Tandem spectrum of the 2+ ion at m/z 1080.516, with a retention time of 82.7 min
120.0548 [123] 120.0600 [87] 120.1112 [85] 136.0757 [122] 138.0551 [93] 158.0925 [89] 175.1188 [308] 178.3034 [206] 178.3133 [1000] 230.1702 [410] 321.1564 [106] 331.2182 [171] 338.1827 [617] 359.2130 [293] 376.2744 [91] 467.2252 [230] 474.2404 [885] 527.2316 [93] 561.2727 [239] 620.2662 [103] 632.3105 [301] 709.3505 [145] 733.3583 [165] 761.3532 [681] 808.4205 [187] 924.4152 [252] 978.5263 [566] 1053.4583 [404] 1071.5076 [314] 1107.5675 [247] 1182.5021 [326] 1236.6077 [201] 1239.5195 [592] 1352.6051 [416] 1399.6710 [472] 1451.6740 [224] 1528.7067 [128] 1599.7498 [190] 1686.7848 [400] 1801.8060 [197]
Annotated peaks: 175.1188 y1 +R, 338.1827 y2 +Y, 467.2252 y3 +E, 709.3505 y5 +LE, 808.4205 y6 +V, 978.5263 y8 +GI, 1107.5675 y9 +E, 1236.6077 y10 +E, 1399.6710 y11 +Y, 1528.7067 y12 +E, 1599.7498 y13 +A, 1686.7848 y14 +S, 1801.8060 y15 +D, 359.2130 b1 +[+229.1629]-E, 474.2404 b2 +D, 561.2727 b3 +S, 632.3105 b4 +A, 761.3532 b5 +E, 924.4152 b6 +Y, 1053.4583 b7 +E, 1182.5021 b8 +E, 1239.5195 b9 +G, 1352.6051 b10 +I, 1451.6740 b11 +V, 158.0925 y1-NH3, 321.1564 y2-NH3, 331.2182 a1, 733.3583 a5, 1071.5076 precursor-H2O²⁺, 136.0757 imm Y, 230.1702 cleaved tag
Best hit: [+229.1629]-EDSAEYEEGIVLEEYR, high
Share of listed intensity explained: 84% | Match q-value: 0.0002 | Observed mass: 2159.017 Da | Order not shown by the fragments: L12-E13

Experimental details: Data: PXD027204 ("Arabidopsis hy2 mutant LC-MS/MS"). Source species: Arabidopsis thaliana. The peptides come from proteins digested with trypsin. Instrument: Orbitrap Fusion Lumos; fragmentation: HCD.